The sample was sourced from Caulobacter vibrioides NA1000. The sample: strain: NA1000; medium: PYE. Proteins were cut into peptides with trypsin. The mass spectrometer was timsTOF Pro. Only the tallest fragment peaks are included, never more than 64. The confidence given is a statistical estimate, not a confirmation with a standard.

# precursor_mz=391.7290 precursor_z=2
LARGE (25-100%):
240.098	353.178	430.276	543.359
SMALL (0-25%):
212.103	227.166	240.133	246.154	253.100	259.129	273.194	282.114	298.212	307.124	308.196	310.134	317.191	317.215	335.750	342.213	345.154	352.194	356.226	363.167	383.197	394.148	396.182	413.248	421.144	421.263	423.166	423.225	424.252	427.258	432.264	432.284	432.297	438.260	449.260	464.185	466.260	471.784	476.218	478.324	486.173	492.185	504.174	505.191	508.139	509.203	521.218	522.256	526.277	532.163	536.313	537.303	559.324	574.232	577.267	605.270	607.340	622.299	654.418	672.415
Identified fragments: y2 +AR (246.15), y3 +A (317.19), y4 +I (430.28), y5 +I (543.36), b2 +QE[Dehydrated] (240.10), b3 +I (353.18), b4 +I (466.26), b5 +A (537.30), y4-NH3 (413.25), a2 (212.10), internal IIA (298.21)
Peptide matches:
- QE[Dehydrated]IIAAR - probable, 85%
Formula: C34H59N11O10; Bond coverage: 4 of 6; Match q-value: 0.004; Protein match: Putative pyruvate, phosphate dikinase regulatory protein (CC_0001, Q9AC59); Residues: 269-275; Species: Caulobacter vibrioides; Observed mass: 781.443 Da